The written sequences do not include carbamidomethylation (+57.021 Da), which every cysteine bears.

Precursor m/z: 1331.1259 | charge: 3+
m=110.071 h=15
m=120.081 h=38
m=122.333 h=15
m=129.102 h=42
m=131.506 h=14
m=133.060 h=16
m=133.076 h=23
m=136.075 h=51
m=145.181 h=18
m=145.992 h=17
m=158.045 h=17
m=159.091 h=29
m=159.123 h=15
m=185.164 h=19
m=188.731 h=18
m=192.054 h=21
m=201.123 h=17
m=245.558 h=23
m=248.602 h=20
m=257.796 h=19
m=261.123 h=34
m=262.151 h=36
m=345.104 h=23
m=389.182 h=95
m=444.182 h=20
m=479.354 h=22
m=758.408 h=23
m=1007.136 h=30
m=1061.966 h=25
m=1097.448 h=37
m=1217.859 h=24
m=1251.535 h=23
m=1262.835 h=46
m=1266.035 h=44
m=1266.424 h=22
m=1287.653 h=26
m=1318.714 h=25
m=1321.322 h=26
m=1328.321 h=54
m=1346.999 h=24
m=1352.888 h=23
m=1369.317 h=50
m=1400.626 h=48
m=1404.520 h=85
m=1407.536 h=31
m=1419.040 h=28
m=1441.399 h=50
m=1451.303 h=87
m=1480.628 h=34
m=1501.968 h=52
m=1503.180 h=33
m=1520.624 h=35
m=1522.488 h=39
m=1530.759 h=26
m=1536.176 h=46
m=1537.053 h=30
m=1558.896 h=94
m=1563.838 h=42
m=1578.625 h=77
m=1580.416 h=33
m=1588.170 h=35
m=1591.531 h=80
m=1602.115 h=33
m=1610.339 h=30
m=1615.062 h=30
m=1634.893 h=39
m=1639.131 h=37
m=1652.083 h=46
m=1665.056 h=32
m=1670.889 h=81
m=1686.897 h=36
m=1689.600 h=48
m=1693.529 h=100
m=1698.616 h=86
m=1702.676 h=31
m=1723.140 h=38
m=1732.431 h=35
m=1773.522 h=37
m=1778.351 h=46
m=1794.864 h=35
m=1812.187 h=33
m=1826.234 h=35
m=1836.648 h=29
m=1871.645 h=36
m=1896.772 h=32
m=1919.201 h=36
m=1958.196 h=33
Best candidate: KEDSDEEEDDDSEEDEEDDEDEDEDEDEIEPAAM
Probability correct: 0.60
Annotated peaks: {"y4": 389.182}

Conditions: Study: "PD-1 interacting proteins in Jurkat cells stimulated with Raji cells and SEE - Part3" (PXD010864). Source species: Homo sapiens. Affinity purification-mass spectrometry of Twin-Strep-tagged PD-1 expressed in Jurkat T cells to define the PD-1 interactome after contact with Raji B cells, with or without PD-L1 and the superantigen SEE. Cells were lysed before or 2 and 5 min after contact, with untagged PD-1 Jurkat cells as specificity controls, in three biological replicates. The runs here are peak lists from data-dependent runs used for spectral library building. Recorded for this sample: strain: Jurkat T cells with Raji B cells; material: cell lysate; extract: Strep-Tactin affinity purification of PD-1 complexes. Protease: trypsin. Acquired on Orbitrap Fusion Lumos. Note that fragments of known charge are reported as if singly charged.